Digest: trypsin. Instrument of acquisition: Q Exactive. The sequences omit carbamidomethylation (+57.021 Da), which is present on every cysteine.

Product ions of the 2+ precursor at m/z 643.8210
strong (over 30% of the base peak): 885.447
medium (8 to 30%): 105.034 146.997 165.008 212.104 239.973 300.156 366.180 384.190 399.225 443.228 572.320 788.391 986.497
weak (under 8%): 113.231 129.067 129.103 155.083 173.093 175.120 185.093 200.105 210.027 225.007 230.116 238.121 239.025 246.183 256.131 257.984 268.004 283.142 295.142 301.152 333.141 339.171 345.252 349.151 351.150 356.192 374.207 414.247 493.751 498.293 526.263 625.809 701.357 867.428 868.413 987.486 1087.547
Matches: {"AGATTPSEGTPAAR": "firm, 99%"}
Modifications: none
Formula: C52H87N17O21
Share of listed intensity explained: 68%
Bond coverage: 9 of 13
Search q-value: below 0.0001
Marked peaks:
* 129.067 = b2
* 155.083 = int. AT-H2O
* 173.093 = int. AT
* 175.120 = y1
* 185.093 = int. PS
* 200.105 = b3
* 212.104 = int. GAT-H2O
* 230.116 = int. GAT
* 238.121 = int. GTP-H2O
* 256.131 = int. GTP
* 283.142 = b4-H2O
* 300.156 = int. TTP
* 301.152 = b4
* 384.190 = b5-H2O
* 414.247 = y4
* 443.228 = y9²⁺
* 493.751 = y10²⁺
* 572.320 = y6
* 701.357 = y7
* 788.391 = y8
* 867.428 = y9-H2O
* 868.413 = y9-NH3
* 885.447 = y9
* 986.497 = y10
* 1087.547 = y11